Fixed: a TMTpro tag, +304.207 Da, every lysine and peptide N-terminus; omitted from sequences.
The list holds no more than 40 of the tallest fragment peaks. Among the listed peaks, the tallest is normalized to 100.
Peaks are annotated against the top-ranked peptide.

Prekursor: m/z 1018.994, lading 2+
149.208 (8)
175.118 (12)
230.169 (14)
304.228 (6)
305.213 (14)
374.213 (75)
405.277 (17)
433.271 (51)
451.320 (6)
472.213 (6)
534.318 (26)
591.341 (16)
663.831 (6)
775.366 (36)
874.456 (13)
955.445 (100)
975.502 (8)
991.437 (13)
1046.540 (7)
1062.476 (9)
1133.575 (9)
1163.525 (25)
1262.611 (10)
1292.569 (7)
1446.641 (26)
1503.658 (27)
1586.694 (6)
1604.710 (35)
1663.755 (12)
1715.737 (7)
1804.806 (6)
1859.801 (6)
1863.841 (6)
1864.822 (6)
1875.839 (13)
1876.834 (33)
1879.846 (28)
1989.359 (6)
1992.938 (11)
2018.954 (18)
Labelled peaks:
175.118	y1
305.213	whole tag
374.213	y3
405.277	a1
433.271	b1
472.213	y4-17
534.318	b2
591.341	b3
775.366	y8
874.456	b6
975.502	b7
991.437	y10
1046.540	b8
1062.476	y11
1133.575	b9
1163.525	y12
1262.611	b10
1292.569	y13
1446.641	y15
1503.658	y16
1586.694	y17-18
1604.710	y17
1663.755	b15
Assignment: QTGPGETASEGGTADQAR - very strong
PTMs: only the fixed ones
Formula: C75[13C]7H134N24[15N]2O34
Theoretical neutral mass: 2035.9731 Da
Bond coverage: 11 of 17
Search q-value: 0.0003
Organism: Mus musculus
Precursor neutral mass: 2035.973 Da
Residues whose order the peaks leave open: P4-G5, G11-D15, Q16-A17

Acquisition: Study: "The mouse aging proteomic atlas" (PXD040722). Material from Mus musculus was analysed. Digestion was done with trypsin. The data come from Orbitrap Fusion Lumos.